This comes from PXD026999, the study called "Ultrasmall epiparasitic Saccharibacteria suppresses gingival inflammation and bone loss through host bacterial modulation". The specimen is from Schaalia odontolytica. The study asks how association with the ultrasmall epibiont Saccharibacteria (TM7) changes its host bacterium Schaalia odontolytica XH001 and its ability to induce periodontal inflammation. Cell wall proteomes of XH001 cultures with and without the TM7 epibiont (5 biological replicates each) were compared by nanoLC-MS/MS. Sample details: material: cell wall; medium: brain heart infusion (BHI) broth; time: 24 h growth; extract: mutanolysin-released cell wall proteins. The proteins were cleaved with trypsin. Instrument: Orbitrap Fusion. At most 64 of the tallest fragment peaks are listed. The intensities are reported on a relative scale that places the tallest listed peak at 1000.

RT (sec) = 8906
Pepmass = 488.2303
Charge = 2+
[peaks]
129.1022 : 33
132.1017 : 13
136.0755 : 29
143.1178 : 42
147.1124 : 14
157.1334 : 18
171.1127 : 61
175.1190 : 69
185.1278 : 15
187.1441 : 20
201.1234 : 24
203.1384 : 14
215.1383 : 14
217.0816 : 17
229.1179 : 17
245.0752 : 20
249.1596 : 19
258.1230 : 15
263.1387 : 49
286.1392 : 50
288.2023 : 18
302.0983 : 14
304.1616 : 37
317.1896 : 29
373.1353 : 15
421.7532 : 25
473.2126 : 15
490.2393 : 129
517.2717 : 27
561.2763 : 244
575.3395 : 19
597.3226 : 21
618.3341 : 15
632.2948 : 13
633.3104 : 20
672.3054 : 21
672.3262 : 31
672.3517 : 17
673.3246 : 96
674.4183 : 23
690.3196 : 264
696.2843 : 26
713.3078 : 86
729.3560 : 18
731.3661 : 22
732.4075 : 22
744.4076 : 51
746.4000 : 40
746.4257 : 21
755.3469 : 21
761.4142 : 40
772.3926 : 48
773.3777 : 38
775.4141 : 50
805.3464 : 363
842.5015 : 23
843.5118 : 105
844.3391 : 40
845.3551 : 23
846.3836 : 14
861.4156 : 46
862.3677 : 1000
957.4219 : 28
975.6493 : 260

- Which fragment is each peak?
  175.1190 → y1+
304.1616 → y2+
490.2393 → y3+
561.2763 → y4+
690.3196 → y5+
805.3464 → y6+
862.3677 → y7+
171.1127 → b2+
286.1392 → b3+
473.2126 → y3-NH3+
143.1178 → a2+
217.0816 → DE-CO internal
245.0752 → DE internal
258.1230 → AW internal
302.0983 → GDE internal
373.1353 → GDEA internal

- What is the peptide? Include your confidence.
  LGDEAWER
Probability: 99%

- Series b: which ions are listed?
  b2 and b3.

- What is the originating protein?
  Chaperone HscA (APY09_07805, A0A0V8RQG3), residues 238 to 245 (not unique: other genes encoding it, 1).